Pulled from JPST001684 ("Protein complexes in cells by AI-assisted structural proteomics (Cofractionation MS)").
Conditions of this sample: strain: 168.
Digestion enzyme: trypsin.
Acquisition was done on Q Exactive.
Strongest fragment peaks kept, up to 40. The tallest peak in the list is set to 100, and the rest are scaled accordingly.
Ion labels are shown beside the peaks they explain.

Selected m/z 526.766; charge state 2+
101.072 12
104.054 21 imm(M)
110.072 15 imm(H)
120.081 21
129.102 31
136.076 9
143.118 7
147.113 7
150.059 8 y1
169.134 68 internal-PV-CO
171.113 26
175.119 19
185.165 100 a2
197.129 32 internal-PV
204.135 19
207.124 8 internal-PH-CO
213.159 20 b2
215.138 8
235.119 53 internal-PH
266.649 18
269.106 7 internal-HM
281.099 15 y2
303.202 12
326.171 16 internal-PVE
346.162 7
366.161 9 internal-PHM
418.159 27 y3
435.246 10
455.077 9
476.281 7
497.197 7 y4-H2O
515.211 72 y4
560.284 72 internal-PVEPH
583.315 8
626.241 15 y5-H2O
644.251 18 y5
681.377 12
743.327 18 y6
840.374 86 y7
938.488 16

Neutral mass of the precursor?
From (m/z − 1.00728) × 2 we get 1051.517 Da.

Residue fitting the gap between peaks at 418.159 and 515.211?
For a gap of 97.052, the match is proline (P), with residue mass 97.053.

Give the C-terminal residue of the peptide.
That is methionine (M).

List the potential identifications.
VLPVEPHMM [high]

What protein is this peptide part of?
Probable ATP-dependent helicase YpvA (ypvA, P50831), residues 633 to 641.